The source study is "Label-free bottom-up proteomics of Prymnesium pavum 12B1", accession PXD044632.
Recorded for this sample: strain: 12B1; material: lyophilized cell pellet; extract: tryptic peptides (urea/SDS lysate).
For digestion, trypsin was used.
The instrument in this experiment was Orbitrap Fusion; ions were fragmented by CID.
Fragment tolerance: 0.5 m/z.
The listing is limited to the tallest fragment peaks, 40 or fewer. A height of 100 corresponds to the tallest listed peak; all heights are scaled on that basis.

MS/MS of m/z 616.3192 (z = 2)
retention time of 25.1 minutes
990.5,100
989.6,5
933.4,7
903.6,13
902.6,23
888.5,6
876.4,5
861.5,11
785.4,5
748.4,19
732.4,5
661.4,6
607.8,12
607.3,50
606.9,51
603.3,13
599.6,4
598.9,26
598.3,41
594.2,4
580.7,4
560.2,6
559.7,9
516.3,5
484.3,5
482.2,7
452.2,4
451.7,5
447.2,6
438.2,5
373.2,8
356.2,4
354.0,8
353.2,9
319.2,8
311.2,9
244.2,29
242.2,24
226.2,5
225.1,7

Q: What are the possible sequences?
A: IQGGGASTLQSGR [99%]

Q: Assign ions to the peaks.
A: 990.5 -> y11+, 606.9 -> precursor-H2O++, 242.2 -> b2+, 748.4 -> y7+, 559.7 -> y12++, 319.2 -> y3+, 225.1 -> b2-NH3+, 933.4 -> y10+, 447.2 -> y4+, 661.4 -> y6+, 484.3 -> b6+, 785.4 -> b9+, 876.4 -> y9+, 356.2 -> b4+

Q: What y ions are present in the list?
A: y3, y4, y6, y7, y9, y10, y11 and y12.